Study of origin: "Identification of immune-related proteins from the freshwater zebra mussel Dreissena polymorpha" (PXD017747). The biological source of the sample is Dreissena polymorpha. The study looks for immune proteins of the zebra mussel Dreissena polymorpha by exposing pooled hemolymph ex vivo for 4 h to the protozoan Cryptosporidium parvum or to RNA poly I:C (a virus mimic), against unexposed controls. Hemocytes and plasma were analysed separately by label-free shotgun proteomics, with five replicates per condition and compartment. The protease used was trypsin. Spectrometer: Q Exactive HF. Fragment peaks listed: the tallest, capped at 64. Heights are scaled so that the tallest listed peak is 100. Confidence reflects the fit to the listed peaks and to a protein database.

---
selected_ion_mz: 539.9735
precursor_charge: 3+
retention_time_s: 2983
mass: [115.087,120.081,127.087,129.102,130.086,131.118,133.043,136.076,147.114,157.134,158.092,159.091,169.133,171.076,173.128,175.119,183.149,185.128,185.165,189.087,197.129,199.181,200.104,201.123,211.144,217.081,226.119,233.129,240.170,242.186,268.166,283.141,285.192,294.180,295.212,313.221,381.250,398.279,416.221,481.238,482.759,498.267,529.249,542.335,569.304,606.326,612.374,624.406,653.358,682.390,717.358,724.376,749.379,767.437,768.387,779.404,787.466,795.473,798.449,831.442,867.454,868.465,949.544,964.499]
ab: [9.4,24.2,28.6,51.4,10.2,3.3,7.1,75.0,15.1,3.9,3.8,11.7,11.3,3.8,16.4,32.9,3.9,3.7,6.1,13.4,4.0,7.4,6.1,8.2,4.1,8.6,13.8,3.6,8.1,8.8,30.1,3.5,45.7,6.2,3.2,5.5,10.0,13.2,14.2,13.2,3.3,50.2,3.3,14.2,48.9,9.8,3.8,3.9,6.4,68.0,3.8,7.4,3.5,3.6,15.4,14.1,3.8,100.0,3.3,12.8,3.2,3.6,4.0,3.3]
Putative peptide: KLAPLTYPQGLAM[Oxidation]AK [very likely]
Error: +1.6 ppm
Backbone bonds with an ion: 6 of 14
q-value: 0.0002
From protein: Ras-related C3 botulinum toxin substrate 1 (DPMN_035436, A0A9D4MBW9)
Protein positions: 133-147
Taxon: Dreissena polymorpha
Annotation:
m/z 147.114: y1
m/z 606.326: y6
m/z 831.442: y8
m/z 416.221: y8(2+)
m/z 653.358: y12(2+)
m/z 242.186: b2
m/z 313.221: b3
m/z 624.406: b6
m/z 787.466: b7
m/z 129.102: y1-H2O
m/z 130.086: y1-NH3
m/z 201.123: y2-NH3
m/z 717.358: y7-NH3
m/z 767.437: y8-CH4SO
m/z 295.212: b3-H2O
m/z 197.129: b4-NH3(2+)
m/z 136.076: Y immonium